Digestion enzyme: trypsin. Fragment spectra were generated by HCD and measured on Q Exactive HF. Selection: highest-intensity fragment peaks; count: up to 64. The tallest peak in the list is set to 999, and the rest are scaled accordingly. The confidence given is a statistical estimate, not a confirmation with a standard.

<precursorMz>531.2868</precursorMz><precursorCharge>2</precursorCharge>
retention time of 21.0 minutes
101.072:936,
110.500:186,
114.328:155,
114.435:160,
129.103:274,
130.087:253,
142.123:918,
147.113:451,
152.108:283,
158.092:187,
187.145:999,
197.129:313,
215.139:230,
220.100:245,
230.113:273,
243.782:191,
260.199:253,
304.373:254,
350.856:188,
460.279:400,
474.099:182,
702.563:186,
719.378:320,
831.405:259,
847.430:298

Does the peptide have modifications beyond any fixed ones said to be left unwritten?
Nope.

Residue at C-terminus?
Lysine, symbol K.

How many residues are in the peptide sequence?
Residue count: 9.

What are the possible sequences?
LTQMQAEIK
Certainty: 0.99
Not ruled out: nothing close

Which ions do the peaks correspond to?
187.145 a2, 101.072 immonium Q, 147.113 y1, 460.279 y4, 719.378 y6, 197.129 b2-H2O, 847.430 y7, 129.103 y1-H2O, 230.113 internal-TQ, 130.087 y1-NH3, 260.199 y2, 215.139 b2

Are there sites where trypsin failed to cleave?
No site was missed.

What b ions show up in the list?
b2.

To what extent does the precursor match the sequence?
The calculated m/z equals 531.2866; accordingly, the error equals +0.3 ppm.